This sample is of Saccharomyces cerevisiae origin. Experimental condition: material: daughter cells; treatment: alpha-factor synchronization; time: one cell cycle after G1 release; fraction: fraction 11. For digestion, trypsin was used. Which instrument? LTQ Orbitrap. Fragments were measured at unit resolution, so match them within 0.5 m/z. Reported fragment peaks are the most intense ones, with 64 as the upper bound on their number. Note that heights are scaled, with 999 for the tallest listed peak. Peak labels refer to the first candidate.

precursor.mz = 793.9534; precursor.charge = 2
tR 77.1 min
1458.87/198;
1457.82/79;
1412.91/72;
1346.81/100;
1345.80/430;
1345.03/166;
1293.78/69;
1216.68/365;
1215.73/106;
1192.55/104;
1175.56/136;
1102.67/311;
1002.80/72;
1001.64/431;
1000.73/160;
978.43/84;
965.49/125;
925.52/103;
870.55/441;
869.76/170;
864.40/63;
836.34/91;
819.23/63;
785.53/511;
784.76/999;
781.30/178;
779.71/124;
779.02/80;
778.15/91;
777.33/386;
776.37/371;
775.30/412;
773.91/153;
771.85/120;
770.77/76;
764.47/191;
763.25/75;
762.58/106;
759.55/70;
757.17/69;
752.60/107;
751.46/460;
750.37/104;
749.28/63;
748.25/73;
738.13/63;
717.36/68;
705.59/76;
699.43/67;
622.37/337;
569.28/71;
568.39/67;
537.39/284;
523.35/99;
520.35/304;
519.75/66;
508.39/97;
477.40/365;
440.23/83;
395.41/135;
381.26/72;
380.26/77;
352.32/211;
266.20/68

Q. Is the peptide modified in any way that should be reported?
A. Yes, a heavy SILAC label on K1 and a heavy SILAC label on R13.

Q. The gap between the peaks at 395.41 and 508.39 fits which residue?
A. Taking the difference yields 112.98, in agreement with leucine or isoleucine (L/I), residue mass 113.08.

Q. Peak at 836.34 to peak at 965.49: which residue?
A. The spacing of 129.15 matches glutamate (E), whose residue mass is 129.04.

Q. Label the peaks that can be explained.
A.
395.41 → y3+ +TLR(+6)
508.39 → y4+ +I
622.37 → y5+ +N
751.46 → y6+ +E
864.40 → y7+ +L
836.34 → b7+
965.49 → b8+ +E
1192.55 → b10+ +NI
1293.78 → b11+ +T
1175.56 → b10-NH3+
784.76 → p-H2O++
752.60 → y6+ 13C

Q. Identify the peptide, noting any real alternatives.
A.
  K(+6)IENTMLENITLR(+6) [99%]

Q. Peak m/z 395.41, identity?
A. Peak at m/z 395.41, assigned y3+: the last 3 residues (TLR), charge 1+.